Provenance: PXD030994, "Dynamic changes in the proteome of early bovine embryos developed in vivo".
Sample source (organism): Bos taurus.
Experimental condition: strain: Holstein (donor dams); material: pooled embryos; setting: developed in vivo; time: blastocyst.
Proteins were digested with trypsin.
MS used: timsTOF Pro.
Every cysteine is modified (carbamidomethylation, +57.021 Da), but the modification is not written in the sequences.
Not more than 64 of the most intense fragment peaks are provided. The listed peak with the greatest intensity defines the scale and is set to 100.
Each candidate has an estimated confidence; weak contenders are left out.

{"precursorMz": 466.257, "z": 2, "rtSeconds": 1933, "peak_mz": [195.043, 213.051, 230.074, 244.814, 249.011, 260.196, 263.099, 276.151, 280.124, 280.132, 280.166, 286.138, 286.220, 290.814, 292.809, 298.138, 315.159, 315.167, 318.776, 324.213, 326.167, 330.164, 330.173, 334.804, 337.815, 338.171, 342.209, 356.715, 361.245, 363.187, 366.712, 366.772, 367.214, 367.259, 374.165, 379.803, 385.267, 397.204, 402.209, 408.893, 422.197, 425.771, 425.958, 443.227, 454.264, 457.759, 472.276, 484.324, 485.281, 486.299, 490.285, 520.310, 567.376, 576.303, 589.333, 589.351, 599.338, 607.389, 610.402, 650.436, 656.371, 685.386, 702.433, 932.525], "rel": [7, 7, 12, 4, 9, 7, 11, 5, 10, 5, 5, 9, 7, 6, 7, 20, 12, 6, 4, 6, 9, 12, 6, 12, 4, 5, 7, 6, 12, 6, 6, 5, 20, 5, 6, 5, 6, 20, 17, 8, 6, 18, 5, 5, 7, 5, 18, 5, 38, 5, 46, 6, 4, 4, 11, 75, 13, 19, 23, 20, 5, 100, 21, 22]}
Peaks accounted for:
ion	m/z
y2 +IK	260.196
y3 +T	361.245
y4 +E	490.285
y5 +V	589.351
y6 +I	702.433
b2 +DN	230.074
y4-H2O	472.276
b2-NH3	213.051
a3	315.167
VET internal	330.164
Best candidate: DNIVETIK
Assignment confidence: secure
Formula: C40H70N10O15
Backbone bonds with an ion: 5 of 7
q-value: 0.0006
Protein match: Low-density lipoprotein receptor-related protein 2 (LRP2, F1N6H1)
Organism: Bos taurus